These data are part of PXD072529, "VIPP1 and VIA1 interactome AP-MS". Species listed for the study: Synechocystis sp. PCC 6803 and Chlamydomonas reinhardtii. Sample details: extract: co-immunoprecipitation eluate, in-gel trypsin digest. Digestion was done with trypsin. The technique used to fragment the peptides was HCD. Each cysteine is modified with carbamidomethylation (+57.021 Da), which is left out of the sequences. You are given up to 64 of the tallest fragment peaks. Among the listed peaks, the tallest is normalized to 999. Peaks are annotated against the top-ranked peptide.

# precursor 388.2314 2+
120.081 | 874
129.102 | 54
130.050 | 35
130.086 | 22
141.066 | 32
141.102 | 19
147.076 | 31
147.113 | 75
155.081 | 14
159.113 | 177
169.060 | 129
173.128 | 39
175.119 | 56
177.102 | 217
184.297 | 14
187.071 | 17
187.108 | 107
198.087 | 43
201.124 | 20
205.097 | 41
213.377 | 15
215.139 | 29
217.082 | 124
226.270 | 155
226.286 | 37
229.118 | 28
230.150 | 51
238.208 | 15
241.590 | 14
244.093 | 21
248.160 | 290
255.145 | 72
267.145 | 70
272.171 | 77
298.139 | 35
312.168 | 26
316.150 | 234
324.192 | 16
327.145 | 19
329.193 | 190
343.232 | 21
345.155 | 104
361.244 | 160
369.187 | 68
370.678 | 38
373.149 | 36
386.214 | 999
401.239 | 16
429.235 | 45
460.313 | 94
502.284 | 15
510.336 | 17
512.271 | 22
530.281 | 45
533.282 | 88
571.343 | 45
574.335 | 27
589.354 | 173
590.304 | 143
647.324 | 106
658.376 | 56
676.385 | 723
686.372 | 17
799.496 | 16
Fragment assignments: 147.113 (y1), 248.160 (y2), 361.244 (y3), 460.313 (y4), 589.354 (y5), 676.385 (y6), 187.108 (b2), 316.150 (b3), 129.102 (y1-H2O), 130.086 (y1-NH3), 230.150 (y2-H2O), 343.232 (y3-H2O), 571.343 (y5-H2O), 658.376 (y6-H2O), 298.139 (b3-H2O), 159.113 (a2), 429.235 (internal SEVL)
Peptide: VSEVLTK
Match probability: 99%
Mods: none
Theoretical neutral mass: 774.4487 Da
Share of listed intensity explained: 36%
Cleavages seen: 6 of 6
Taxon: Chlamydomonas reinhardtii
Residues whose order the peaks leave open: none